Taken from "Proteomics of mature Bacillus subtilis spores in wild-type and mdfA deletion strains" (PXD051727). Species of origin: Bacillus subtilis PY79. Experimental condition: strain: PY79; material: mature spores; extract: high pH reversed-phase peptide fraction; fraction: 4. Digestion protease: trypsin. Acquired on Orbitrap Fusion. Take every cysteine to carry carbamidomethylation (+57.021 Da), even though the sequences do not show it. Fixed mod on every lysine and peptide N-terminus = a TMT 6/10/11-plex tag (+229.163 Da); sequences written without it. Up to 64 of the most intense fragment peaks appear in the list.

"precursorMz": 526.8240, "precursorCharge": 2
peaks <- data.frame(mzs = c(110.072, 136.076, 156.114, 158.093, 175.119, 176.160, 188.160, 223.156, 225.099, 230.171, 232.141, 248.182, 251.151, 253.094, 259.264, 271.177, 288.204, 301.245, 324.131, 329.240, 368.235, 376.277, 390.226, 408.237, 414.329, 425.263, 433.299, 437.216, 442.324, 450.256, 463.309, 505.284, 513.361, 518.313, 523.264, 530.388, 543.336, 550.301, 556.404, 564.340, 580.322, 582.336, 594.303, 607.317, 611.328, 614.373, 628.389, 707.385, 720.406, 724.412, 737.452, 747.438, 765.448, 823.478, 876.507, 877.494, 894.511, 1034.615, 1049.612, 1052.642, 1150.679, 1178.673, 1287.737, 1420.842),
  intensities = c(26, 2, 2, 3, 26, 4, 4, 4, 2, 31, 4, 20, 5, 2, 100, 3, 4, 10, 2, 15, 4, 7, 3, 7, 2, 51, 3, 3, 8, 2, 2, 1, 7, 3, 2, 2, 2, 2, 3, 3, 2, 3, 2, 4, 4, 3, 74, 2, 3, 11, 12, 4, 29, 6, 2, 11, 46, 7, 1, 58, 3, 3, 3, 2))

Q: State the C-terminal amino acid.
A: It is arginine (R).

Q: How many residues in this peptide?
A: The peptide is 7 residues long.

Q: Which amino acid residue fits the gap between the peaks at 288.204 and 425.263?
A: The match is histidine (H): gap 137.059, residue mass 137.059.

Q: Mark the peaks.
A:
175.119 y1 +R
288.204 y2 +I
425.263 y3 +H
611.328 y5 +AD
724.412 y6 +I
329.240 b1 +V
442.324 b2 +I
513.361 b3 +A
628.389 b4 +D
765.448 b5 +H
158.093 y1-NH3
271.177 y2-NH3
408.237 y3-NH3
523.264 y4-NH3
594.303 y5-NH3
707.385 y6-NH3
747.438 b5-H2O
301.245 a1
414.329 a2
737.452 a5
518.313 prec-NH3²⁺
1052.642 prec
223.156 HI-CO internal
225.099 DH-CO internal
251.151 HI internal
253.094 DH internal
324.131 ADH internal
437.216 IADH internal
110.072 immonium H
230.171 cleaved tag

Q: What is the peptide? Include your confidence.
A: VIADHIR (0.99)

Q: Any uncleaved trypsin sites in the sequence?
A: No, none.